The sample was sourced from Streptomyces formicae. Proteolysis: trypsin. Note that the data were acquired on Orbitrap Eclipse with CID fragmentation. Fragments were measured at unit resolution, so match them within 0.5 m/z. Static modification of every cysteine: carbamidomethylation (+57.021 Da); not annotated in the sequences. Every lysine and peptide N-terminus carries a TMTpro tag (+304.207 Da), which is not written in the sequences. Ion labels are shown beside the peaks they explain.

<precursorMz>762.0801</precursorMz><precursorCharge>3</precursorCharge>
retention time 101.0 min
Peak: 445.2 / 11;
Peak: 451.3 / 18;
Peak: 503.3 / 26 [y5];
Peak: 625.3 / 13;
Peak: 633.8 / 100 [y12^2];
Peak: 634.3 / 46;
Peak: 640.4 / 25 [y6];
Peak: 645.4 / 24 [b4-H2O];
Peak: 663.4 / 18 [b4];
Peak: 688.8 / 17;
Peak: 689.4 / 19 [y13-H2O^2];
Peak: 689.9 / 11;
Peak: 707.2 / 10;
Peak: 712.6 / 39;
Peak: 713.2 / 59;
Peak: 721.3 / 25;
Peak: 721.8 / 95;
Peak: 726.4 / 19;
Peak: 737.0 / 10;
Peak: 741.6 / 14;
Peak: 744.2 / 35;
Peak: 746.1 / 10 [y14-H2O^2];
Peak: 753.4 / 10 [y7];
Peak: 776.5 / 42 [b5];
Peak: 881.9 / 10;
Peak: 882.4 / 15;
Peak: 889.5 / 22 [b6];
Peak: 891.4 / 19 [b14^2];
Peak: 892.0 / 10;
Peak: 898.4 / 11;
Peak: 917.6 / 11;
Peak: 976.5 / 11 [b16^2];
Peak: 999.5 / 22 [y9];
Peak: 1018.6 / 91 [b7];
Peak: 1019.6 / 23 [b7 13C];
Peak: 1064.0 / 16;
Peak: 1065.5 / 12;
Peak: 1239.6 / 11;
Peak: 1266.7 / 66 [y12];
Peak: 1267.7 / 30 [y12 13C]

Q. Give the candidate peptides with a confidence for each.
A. GDVSLLEPGLDMLHGLTGR, 0.99

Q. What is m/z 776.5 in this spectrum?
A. Assignment for m/z 776.5: b5, i.e. the first 5 residues (GDVSL), charge 1+.

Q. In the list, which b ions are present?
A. b4, b5, b6, b7, b14 and b16.

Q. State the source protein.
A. Cobyric acid synthase (cobQ, A0A291Q5K4), residues 201 to 219.